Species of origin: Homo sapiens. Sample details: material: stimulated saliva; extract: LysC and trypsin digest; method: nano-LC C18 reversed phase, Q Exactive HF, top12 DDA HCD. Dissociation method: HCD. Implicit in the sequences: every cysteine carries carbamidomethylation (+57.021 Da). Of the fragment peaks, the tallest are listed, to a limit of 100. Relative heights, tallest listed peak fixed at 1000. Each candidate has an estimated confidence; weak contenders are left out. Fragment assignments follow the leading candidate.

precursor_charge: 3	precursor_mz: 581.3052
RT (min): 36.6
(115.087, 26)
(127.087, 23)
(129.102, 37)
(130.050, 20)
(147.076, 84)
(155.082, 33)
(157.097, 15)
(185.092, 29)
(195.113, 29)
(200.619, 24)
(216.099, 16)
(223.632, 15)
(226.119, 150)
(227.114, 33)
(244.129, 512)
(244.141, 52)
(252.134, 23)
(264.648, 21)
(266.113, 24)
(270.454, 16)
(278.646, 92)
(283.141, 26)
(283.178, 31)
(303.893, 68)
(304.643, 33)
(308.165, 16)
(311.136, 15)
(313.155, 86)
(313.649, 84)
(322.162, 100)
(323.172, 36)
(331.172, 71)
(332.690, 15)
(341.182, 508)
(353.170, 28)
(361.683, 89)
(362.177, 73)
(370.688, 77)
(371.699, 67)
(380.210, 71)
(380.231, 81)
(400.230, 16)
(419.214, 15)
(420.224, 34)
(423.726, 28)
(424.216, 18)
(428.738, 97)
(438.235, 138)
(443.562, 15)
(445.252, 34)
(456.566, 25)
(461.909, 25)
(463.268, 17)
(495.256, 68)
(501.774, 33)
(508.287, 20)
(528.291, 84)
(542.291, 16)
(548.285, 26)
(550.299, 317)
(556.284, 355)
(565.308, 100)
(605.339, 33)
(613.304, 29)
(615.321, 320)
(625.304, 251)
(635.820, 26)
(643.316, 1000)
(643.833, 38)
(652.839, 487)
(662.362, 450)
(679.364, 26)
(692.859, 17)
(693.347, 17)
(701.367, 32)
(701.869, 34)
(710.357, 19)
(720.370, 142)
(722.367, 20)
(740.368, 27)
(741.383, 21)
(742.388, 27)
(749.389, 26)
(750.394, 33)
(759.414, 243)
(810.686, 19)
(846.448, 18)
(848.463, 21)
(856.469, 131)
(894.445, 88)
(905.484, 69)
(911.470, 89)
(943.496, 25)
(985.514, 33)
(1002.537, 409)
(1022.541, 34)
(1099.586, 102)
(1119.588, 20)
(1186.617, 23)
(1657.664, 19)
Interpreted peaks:
ion	m/z
y1+ +Q	147.076
y2+ +P	244.129
y3+ +P	341.182
y4+ +P	438.235
y5+ +G	495.256
y7+ +PQ	720.370
y8+ +K	848.463
y9+ +G	905.484
y10+ +P	1002.537
y10++	501.774
y11+ +P	1099.586
y11++	550.299
y12+ +S	1186.617
b2+ +SR	244.141
b3+ +S	331.172
b5+ +PQ	556.284
b5++	278.646
b6+ +S	643.316
b6++	322.162
b7+ +P	740.368
b7++	370.688
b8++ +P	419.214
b9+ +G	894.445
b10+ +K	1022.541
b11+ +P	1119.588
b13++ +QG	652.839
b14++ +P	701.367
y1-NH3+	130.050
y2-H2O+	226.119
y3-H2O+	323.172
y4-H2O+	420.224
y10-NH3+	985.514
b2-NH3+	227.114
b6-H2O+	625.304
b6-H2O++	313.155
b6-NH3++	313.649
b7-H2O++	361.683
b7-NH3++	362.177
b12-H2O++	615.321
b13-H2O++	643.833
b14-NH3++	692.859
b15-NH3++	741.383
a5+	528.291
internal-PG-CO	127.087
internal-PG	155.082
internal-SP-CO	157.097
internal-SP	185.092
internal-PP	195.113
internal-QS	216.099
internal-PPG	252.134
internal-PQG	283.141
internal-PGK	283.178
internal-PPGK	380.231
internal-PGKPQ	508.287
internal-PGKPQG	565.308
internal-PPGKPQ	605.339
b14++ isotope	701.869
Plausible peptides:
1. SRSPQSPPGKPQGPPPQ: 99%
Modified residues: none
Elemental formula: C75H120N24O24
Calculated mass: 1740.8907 Da
Precursor mass error: +1.7 ppm
Explained intensity: 77%
Cleavages seen: 14 of 16
Protein match: Basic salivary proline-rich protein 1 (PRB1, P04280)
Order not shown by the fragments: S1-R2, P4-Q5